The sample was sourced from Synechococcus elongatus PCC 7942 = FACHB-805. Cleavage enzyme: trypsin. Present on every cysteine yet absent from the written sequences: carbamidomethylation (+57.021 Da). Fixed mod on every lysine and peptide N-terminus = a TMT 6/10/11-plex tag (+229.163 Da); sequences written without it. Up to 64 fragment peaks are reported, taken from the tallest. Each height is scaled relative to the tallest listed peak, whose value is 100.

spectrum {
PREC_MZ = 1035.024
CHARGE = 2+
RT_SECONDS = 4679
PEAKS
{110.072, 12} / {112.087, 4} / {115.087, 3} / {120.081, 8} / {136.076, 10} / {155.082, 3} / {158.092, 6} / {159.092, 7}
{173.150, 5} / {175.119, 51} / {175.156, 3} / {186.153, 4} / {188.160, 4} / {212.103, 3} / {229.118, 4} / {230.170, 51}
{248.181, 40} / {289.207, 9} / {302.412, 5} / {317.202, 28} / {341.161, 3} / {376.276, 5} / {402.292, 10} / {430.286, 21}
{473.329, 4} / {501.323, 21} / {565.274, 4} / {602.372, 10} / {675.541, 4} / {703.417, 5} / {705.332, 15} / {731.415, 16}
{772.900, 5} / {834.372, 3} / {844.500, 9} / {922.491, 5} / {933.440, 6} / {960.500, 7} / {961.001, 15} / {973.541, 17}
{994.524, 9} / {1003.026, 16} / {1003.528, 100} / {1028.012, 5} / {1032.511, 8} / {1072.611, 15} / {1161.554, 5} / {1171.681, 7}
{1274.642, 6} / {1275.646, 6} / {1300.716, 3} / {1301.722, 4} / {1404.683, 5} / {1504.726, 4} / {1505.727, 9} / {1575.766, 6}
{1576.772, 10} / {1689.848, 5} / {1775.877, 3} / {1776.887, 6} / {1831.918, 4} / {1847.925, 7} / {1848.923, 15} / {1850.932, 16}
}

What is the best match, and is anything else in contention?
SLATELEVVEGM[+15.9949]QFDR [very high, 99%]

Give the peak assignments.
230.170 cleaved tag; 175.119 y1; 317.202 b1; 430.286 b2; 501.323 b3; 973.541 b7; 731.415 b5; 1003.026 p-CH4SO++; 705.332 y6-CH4SO; 1072.611 b8; 402.292 a2; 1576.772 y14-CH4SO isotope; 602.372 b4; 289.207 a1; 844.500 b6; 1032.511 y9-CH4SO; 120.081 imm. F; 1171.681 b9; 1275.646 y11-CH4SO isotope; 1274.642 y11-CH4SO; 158.092 y1-NH3; 933.440 y8-CH4SO; 1575.766 y14-CH4SO; 703.417 a5; 1161.554 y10-CH4SO; 565.274 y4; 473.329 a3; 1504.726 y13-CH4SO; 1301.722 b10 isotope; 112.087 imm. R-NH3; 834.372 y7-CH4SO; 1300.716 b10

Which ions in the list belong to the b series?
b1, b2, b3, b4, b5, b6, b7, b8, b9 and b10.

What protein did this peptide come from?
Chaperonin GroEL 2 (groEL2, Q5N3T6, Synechococcus sp.), residues 181 to 196.

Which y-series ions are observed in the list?
y1 and y4.